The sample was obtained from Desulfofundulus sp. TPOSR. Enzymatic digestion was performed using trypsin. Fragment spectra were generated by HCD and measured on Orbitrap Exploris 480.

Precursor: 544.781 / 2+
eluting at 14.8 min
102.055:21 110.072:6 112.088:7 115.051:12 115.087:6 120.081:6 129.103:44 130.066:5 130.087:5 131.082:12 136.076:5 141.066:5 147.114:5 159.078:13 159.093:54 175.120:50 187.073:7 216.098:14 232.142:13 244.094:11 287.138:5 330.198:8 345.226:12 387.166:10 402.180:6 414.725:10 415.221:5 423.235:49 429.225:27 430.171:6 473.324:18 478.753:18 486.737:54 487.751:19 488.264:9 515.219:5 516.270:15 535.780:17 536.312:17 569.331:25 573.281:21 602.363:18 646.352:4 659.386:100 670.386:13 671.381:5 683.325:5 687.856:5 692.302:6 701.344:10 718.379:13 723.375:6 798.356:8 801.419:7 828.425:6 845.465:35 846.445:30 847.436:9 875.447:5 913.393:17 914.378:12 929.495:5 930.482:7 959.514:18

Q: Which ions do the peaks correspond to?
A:
102.055 imm(E)
112.088 imm(R-NH3)
115.051 b2
159.078 internal-GE-CO
159.093 imm(W)
175.120 y1
187.073 internal-GE
216.098 a3
232.142 y2
244.094 b3
330.198 y6^2
345.226 y3
402.180 a4
414.725 y7-NH3^2
423.235 y7^2
430.171 b4
473.324 y4
478.753 y8-H2O^2
487.751 y8^2
516.270 y9^2
535.780 precursor-H2O^2
602.363 y5
659.386 y6
845.465 y7

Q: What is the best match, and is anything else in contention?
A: GGEWGEKLGR (prob. 99%)

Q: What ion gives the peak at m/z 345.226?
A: Ion: y3. m/z: 345.226. Corresponds to the last 3 residues (LGR), charge 1+.

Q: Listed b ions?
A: b2, b3 and b4.

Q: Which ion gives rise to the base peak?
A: It is y6 at m/z 659.386: the last 6 residues (GEKLGR), charge 1+.

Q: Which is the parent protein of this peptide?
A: Tetratricopeptide repeat-containing protein (SAMN02745219_01512, A0A1M6FQ53, Desulfofundulus thermosubterraneus), residues 273 to 282.